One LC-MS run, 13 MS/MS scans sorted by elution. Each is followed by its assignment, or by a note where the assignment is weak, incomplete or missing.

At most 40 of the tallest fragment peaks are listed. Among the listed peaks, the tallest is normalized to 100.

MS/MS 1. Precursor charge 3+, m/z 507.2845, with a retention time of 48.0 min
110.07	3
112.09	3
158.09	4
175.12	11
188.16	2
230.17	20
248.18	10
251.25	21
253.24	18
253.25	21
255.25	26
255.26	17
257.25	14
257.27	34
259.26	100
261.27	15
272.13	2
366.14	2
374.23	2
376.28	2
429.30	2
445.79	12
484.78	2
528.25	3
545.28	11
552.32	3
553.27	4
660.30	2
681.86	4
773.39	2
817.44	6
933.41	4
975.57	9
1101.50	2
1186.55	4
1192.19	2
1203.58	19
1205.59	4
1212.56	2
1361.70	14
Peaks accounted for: {"immonium R-NH3": 112.09, "y1-NH3": 158.09, "y1": 175.12, "whole tag": 230.17, "y2-NH3": 272.13, "b2++": 374.23, "y4-NH3": 528.25, "y4": 545.28, "b5++": 552.32, "y5": 660.30, "y6": 773.39, "y7": 933.41, "b4": 975.57}
Peptide call: (tmt)-K(tmt)C(cam)LDQQNR 0.90

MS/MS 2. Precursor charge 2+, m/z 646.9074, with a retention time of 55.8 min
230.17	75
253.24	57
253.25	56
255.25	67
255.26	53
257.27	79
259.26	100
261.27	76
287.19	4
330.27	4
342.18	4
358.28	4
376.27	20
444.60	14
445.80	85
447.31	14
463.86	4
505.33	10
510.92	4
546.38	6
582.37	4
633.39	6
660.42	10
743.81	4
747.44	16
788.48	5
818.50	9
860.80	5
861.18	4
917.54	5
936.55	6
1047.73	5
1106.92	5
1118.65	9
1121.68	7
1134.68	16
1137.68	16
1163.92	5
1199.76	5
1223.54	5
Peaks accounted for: {"whole tag": 230.17, "a1": 330.27, "y1": 376.27, "y2": 447.31, "b2": 505.33, "y3": 546.38, "b3": 633.39, "y4": 660.42, "b4": 747.44, "y5": 788.48, "b6": 917.54}
Peptide call: K(tmt)FQNVAK(tmt) 0.85

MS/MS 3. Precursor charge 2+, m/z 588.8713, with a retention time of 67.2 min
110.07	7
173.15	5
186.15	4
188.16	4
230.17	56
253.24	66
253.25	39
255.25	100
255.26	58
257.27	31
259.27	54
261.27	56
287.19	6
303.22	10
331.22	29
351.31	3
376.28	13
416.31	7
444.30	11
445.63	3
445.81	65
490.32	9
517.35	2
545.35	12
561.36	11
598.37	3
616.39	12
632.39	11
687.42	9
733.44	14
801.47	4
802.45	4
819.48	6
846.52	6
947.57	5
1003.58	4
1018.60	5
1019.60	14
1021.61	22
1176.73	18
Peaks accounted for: {"whole tag": 230.17, "a1": 303.22, "b1": 331.22, "y1": 376.28, "a2": 416.31, "b2": 444.30, "y2": 490.32, "a3": 517.35, "b3": 545.35, "y3": 561.36, "b4-H2O": 598.37, "b4": 616.39, "y4": 632.39, "b5": 687.42, "y5": 733.44, "b6": 801.47, "y6": 846.52, "prec": 1176.73}
Peptide call: (tmt)-TITAANK(tmt) 0.99

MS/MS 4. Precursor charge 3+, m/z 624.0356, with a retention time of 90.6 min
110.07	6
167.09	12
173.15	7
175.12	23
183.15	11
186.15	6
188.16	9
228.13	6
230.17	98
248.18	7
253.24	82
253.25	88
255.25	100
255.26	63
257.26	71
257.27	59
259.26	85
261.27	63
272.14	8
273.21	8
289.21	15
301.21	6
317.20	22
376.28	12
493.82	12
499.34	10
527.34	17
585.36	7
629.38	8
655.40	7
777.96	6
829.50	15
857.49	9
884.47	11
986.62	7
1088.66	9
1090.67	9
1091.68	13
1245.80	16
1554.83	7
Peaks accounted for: {"y1": 175.12, "whole tag": 230.17, "y2-NH3": 272.14, "a1": 289.21, "b1": 317.20, "y6++": 493.82, "a3": 499.34, "b3": 527.34, "y5": 629.38, "b4": 655.40, "b6": 884.47, "y6": 986.62}
Peptide call: (tmt)-SPLQNN(deam)K(tmt)ININR 0.65; or (tmt)-SPLQN(deam)NK(tmt)ININR 0.10

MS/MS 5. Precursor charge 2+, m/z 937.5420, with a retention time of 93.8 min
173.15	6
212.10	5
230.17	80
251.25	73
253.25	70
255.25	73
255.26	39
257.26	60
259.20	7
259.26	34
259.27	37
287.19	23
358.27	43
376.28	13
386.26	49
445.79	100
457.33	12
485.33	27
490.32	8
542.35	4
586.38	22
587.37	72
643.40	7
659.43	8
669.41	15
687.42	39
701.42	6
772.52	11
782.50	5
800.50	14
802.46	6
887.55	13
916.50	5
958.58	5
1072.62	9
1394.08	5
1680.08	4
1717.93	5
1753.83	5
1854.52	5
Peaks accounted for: {"whole tag": 230.17, "a1": 259.20, "b1": 287.19, "a2": 358.27, "y1": 376.28, "b2": 386.26, "a3": 457.33, "b3": 485.33, "y2": 490.32, "b4": 586.38, "y3": 587.37, "a5": 659.43, "b5-H2O": 669.41, "b5": 687.42, "y4": 701.42, "a6": 772.52, "b6-H2O": 782.50, "b6": 800.50, "y5": 802.46, "b7": 887.55, "y6": 916.50, "b8": 958.58, "b9": 1072.62}
Peptide call: (tmt)-GVVTTISANTNPNK(tmt) 0.99

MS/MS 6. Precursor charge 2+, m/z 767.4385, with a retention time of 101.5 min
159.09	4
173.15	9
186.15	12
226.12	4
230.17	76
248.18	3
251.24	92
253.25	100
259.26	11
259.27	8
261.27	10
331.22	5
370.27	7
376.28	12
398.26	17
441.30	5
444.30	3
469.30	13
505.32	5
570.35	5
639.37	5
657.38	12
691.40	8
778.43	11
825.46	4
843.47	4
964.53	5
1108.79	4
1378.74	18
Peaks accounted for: {"immonium W": 159.09, "whole tag": 230.17, "a2": 370.27, "y1": 376.28, "b2": 398.26, "a3": 441.30, "b3": 469.30, "y2": 505.32, "b4": 570.35, "b5-H2O": 639.37, "b5": 657.38, "y3": 691.40, "y4": 778.43, "b7-H2O": 825.46, "b7": 843.47, "y6": 964.53}
Peptide call: (tmt)-PAATSVSWEK(tmt) 0.99

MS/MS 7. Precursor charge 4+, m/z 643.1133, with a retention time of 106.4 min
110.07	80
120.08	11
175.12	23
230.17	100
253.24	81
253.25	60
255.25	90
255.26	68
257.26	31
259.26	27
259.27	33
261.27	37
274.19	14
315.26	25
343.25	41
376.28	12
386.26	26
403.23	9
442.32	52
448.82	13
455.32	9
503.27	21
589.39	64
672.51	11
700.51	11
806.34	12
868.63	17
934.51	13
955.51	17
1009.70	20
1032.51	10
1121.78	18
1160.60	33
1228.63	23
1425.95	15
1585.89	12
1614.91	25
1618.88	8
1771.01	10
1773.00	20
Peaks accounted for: {"immonium H": 110.07, "immonium F": 120.08, "y1": 175.12, "whole tag": 230.17, "a1": 315.26, "b1": 343.25, "b2": 442.32, "b3": 589.39, "y7": 934.51, "y9": 1160.60, "y11": 1614.91, "b10-NH3": 1618.88}
Peptide call: (tmt)-IVFHNDPK(tmt)PEYQNQLLR 0.90

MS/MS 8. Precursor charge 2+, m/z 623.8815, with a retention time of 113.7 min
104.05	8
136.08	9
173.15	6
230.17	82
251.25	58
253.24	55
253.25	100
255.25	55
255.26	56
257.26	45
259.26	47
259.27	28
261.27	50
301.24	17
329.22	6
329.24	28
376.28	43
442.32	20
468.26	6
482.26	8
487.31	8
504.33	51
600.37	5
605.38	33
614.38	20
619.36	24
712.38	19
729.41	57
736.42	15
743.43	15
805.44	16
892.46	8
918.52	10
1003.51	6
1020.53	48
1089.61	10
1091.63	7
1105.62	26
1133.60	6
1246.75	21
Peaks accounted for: {"whole tag": 230.17, "a1": 301.24, "b1": 329.24, "y1": 376.28, "b2": 442.32, "y3-NH3": 487.31, "y3": 504.33, "y4": 619.36, "b4": 743.43, "y5": 805.44, "y6": 918.52, "prec": 1246.75}
Peptide call: (tmt)-VIWN(deam)GAK(tmt) 0.99

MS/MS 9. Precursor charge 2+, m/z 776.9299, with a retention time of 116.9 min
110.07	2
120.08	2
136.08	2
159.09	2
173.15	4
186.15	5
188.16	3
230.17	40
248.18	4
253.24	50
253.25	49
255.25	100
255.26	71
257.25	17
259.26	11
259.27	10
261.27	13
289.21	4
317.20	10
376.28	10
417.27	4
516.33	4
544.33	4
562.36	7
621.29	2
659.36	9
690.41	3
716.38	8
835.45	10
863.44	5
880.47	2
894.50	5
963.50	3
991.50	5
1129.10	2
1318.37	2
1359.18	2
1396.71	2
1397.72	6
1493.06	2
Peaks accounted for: {"immonium F": 120.08, "immonium W": 159.09, "whole tag": 230.17, "a1": 289.21, "b1": 317.20, "y1": 376.28, "a2": 417.27, "a3": 516.33, "b3": 544.33, "y2": 562.36, "b4": 659.36, "y3": 690.41, "b5": 716.38, "a6": 835.45, "b6": 863.44, "y5": 894.50, "a7": 963.50, "b7": 991.50}
Peptide call: (tmt)-SQVN(deam)GFQWK(tmt) 0.99

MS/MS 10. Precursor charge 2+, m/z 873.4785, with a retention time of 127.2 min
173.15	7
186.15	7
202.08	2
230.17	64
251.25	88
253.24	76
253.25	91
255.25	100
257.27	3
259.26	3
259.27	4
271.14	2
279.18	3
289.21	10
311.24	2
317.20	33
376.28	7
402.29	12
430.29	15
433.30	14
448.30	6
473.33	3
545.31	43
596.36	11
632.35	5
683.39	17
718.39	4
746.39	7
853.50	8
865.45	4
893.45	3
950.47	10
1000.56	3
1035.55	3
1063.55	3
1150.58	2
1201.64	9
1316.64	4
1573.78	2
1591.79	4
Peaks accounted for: {"whole tag": 230.17, "a1": 289.21, "b1": 317.20, "y1": 376.28, "a2": 402.29, "b2": 430.29, "y2": 433.30, "b3": 545.31, "y3": 596.36, "b4": 632.35, "y4": 683.39, "b5": 746.39, "y6": 853.50, "b6": 893.45, "b7": 950.47, "y7": 1000.56, "b8": 1063.55, "y9": 1201.64}
Peptide call: (tmt)-SIN(deam)SNFGLSYGK(tmt) 0.99

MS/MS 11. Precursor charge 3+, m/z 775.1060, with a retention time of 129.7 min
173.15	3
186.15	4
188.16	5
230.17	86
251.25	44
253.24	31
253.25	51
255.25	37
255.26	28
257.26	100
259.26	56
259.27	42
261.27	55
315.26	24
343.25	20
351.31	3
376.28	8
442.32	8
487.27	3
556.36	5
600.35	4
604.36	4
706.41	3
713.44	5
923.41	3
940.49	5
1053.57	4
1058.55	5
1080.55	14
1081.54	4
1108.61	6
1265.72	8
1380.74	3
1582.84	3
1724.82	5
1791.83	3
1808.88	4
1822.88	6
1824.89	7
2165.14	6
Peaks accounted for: nothing assigned
Peptide call: unidentified

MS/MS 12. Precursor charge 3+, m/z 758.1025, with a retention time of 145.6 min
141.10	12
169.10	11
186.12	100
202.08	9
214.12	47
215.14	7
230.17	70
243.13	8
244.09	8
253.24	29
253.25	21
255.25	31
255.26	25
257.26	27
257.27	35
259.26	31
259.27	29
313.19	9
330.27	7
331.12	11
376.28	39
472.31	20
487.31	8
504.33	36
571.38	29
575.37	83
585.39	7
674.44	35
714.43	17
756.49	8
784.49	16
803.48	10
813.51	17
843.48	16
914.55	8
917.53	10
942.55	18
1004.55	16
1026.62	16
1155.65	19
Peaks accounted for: {"a2": 186.12, "int SN": 202.08, "b2": 214.12, "int LE-CO": 215.14, "whole tag": 230.17, "int LE": 243.13, "int NE": 244.09, "b3": 313.19, "int SNE": 331.12, "y1": 376.28, "int NK(tmt)": 472.31, "y2-NH3": 487.31, "y2": 504.33, "int VNK(tmt)": 571.38, "y3": 575.37, "int NK(tmt)L": 585.39, "y4": 674.44, "int NK(tmt)LE": 714.43, "a5": 756.49, "b5": 784.49, "y5": 803.48, "y6": 917.53, "y7": 1004.55, "b7": 1026.62, "b8": 1155.65}
Peptide call: NVVNK(tmt)LEEISNEVAQK(tmt) 0.99

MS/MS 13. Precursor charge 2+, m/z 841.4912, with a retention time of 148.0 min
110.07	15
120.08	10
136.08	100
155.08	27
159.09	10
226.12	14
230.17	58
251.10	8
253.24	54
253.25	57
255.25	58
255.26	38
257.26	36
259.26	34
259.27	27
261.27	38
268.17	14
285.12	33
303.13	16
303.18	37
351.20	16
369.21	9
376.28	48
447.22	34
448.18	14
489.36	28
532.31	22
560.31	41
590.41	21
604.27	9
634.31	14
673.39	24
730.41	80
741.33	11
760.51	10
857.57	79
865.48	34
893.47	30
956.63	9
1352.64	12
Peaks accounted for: {"immonium F": 120.08, "immonium Y": 136.08, "whole tag": 230.17, "b2": 251.10, "int PGL": 268.17, "int SGGT": 303.13, "int PGLT": 369.21, "y1": 376.28, "b5-H2O": 448.18, "y2": 489.36, "y3": 590.41, "y5": 760.51, "y6": 857.57, "y7": 956.63}
Peptide call: YSGGTIFVPGLTIK(tmt) 0.99

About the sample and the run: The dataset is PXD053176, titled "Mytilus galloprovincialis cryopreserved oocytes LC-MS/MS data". This sample is of Mytilus galloprovincialis origin. Recorded for this sample: material: oocytes; multiplexed conditions: seawater control, DMSO 1.5 M, ethylene glycol 1.5 M, each cryoprotectant with flash freezing or monitored slow freezing; fraction: 6. Cleaved with trypsin. The data come from LTQ Orbitrap Elite.